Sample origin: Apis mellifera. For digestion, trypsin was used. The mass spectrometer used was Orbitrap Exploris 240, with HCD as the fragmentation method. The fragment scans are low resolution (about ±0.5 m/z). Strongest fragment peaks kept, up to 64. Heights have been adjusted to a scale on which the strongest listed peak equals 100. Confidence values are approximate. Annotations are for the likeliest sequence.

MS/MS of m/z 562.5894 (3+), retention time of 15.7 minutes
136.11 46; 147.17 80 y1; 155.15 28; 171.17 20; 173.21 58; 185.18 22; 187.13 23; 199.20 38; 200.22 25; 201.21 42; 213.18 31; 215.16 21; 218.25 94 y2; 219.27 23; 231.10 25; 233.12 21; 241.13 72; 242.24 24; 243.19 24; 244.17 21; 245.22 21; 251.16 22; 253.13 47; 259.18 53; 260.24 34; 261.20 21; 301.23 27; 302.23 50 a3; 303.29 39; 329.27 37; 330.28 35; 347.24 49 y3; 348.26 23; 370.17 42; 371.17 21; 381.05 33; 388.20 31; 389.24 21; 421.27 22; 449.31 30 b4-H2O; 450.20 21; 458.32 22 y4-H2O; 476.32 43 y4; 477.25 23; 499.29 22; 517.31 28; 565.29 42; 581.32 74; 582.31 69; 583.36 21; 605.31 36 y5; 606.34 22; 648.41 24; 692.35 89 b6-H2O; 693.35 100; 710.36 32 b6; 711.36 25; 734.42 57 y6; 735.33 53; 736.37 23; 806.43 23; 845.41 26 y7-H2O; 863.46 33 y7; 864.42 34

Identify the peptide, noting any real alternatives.
ESLHDQLEEEEEAK (0.99)

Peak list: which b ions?
b6.